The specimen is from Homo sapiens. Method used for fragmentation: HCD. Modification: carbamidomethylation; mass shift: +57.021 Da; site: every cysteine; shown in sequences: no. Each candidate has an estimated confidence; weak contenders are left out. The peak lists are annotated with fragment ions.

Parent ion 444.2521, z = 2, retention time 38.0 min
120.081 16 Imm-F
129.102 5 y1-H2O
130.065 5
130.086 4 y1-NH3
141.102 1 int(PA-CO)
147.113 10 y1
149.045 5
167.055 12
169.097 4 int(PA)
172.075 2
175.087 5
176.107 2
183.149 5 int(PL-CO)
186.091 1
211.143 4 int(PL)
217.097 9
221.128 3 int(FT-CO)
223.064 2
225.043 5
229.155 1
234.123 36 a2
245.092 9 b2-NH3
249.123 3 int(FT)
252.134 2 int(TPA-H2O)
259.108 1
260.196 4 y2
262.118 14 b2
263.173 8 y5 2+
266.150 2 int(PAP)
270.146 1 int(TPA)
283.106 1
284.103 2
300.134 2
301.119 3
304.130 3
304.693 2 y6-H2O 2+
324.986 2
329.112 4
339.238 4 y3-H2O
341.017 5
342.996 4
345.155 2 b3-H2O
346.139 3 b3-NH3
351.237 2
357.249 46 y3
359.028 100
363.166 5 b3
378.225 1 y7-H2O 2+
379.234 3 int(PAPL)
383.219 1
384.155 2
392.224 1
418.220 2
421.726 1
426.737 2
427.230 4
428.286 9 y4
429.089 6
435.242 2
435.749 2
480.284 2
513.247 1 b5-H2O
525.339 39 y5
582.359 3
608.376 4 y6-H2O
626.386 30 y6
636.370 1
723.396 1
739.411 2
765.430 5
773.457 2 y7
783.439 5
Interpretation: NFTPAPLK [high, 99%]
PTMs: none
Calculated mass: 886.4913 Da
Share of listed intensity explained: 56%
Cleavages seen: 7 of 7
Neutral mass: 886.490 Da
Order not fixed by the main ion series: none